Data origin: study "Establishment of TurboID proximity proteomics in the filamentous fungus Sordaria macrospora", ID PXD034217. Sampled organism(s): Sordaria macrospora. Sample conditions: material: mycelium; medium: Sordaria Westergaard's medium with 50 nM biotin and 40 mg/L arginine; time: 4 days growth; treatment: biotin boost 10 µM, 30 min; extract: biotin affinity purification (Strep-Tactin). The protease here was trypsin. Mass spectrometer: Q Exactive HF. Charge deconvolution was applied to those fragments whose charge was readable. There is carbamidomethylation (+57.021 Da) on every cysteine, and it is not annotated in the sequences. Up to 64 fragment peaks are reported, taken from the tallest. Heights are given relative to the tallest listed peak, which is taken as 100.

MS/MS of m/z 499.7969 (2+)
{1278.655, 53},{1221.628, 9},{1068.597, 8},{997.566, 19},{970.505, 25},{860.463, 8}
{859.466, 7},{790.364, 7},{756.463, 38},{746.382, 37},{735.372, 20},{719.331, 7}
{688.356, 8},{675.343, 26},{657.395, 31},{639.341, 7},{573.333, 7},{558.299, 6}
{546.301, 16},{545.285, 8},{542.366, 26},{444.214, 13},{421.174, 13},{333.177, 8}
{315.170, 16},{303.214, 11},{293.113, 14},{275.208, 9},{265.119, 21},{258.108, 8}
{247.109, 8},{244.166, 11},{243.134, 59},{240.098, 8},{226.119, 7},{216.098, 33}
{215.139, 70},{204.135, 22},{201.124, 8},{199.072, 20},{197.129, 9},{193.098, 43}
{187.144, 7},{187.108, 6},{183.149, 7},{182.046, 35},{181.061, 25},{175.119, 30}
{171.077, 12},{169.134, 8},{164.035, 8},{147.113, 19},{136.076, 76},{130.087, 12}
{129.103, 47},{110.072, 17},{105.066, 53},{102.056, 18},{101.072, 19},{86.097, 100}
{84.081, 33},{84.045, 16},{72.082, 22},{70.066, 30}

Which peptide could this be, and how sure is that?
LEVN[Deamidated]GPIKK, 0.99

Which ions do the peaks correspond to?
y1 = 147.113, y2 = 275.208, y5 = 542.366, y6 = 657.395, y7 = 756.463, b2 = 243.134, y1-H2O = 129.103, y1-NH3 = 130.087, a2 = 215.139, imm. P = 70.066, imm. V = 72.082, imm. E-H2O = 84.045, imm. K-NH3 = 84.081, imm. L/I = 86.097, imm. E = 102.056

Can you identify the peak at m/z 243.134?
Ion b2 is the peak at m/z 243.134: the first 2 residues (LE), charge 1+.

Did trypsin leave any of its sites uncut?
The enzyme failed to cut after K8, giving a count of 1.

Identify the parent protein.
CENP-V/GFA domain-containing protein (SMACR_06573, A0A8S8ZSD7), residues 52 to 60.

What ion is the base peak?
Ion: imm. L/I. m/z: 86.097. Corresponds to the immonium ion of leucine or isoleucine.